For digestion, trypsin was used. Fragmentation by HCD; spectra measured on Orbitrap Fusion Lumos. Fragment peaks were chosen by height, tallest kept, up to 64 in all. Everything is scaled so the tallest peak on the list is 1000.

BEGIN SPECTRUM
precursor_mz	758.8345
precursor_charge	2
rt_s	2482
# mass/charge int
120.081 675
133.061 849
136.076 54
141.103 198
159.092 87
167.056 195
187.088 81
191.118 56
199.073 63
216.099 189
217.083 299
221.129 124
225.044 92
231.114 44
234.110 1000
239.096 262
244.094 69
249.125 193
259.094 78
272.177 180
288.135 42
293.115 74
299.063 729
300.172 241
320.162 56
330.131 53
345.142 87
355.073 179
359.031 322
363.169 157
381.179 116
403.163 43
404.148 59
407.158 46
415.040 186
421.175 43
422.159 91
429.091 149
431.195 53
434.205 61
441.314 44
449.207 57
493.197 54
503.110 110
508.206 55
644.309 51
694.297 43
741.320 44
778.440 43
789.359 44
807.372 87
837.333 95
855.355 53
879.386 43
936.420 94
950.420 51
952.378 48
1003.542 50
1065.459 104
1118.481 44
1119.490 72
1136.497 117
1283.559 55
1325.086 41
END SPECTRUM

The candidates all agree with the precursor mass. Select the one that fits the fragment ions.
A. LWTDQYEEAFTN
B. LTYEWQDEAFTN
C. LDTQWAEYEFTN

LWTDQYEEAFTN, listed as A. b and y ions matched in the spectrum: 10 for A, 7 for B and 6 for C.

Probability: 0.99
Peak assignments: 133.061: y1; 234.110: y2; 381.179: y3; 300.172: b2; 644.309: b5; 807.372: b6; 936.420: b7; 1065.459: b8; 1136.497: b9; 1283.559: b10; 216.099: y2-H2O; 217.083: y2-NH3; 363.169: y3-H2O; 434.205: y4-H2O; 855.355: y7-H2O; 789.359: b6-H2O; 1118.481: b9-H2O; 272.177: a2; 221.129: internal FT-CO; 231.114: internal FT-H2O; 244.094: internal DQ; 249.125: internal FT; 259.094: internal EE; 288.135: internal WT; 293.115: internal YE; 320.162: internal AFT; 330.131: internal EEA; 345.142: internal TDQ; 403.163: internal WTD; 404.148: internal YEE-H2O; 407.158: internal DQY; 421.175: internal QYE; 422.159: internal YEE; 449.207: internal EAFT; 493.197: internal YEEA; 508.206: internal TDQY; 120.081: imm(F); 136.076: imm(Y); 159.092: imm(W)